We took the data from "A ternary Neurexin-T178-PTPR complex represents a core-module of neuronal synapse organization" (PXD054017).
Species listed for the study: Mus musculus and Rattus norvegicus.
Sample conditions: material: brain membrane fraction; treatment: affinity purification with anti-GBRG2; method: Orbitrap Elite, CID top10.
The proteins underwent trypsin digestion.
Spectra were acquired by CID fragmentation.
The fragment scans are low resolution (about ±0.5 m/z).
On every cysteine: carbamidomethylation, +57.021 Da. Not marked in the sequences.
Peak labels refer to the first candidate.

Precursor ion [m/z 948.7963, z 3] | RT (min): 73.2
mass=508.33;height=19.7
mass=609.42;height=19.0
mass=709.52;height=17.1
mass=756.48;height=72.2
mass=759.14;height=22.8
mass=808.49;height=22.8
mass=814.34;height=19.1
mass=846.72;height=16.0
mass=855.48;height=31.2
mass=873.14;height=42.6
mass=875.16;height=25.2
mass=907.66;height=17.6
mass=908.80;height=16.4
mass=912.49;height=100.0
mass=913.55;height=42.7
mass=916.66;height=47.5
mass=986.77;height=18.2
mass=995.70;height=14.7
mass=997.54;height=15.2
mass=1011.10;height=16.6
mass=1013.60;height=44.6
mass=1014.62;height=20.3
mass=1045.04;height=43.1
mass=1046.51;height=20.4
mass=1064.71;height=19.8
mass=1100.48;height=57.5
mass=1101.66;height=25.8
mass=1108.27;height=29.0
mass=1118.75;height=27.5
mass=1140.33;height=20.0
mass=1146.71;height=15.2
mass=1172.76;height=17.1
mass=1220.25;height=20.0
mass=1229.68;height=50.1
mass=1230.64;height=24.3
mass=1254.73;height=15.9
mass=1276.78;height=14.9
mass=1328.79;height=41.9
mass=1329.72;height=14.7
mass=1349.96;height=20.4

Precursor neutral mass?
The neutral mass is 2843.367 Da, from (m/z − 1.00728) × 3.

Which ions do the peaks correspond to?
508.33,y4
609.42,y5 +T
756.48,y6 +F
855.48,y7 +V
912.49,y8 +G
1013.60,y9 +T
1100.48,y10 +S
1229.68,y11 +E
1328.79,y12 +V
997.54,b9
1254.73,b12 +GAE
709.52,b13^2+ +Y
759.14,b14^2+ +V
808.49,b15^2+ +V
873.14,b16^2+ +E
916.66,b17^2+ +S
995.70,b19^2+ +TG
1045.04,b20^2+ +V
1118.75,b21^2+ +F
1349.96,b25^2+
907.66,b17-H2O^2+
986.77,b19-H2O^2+
913.55,y8 isotope
1014.62,y9 isotope
1101.66,y10 isotope
1230.64,y11 isotope
1329.72,y12 isotope

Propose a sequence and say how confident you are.
PTNIKWGEAGAEYVVESTGVFTTMEK
ID confidence: 99%

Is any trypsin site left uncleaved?
1, namely after K5.

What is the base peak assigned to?
m/z 912.49 represents y8, namely the last 8 residues (GVFTTMEK), charge 1+.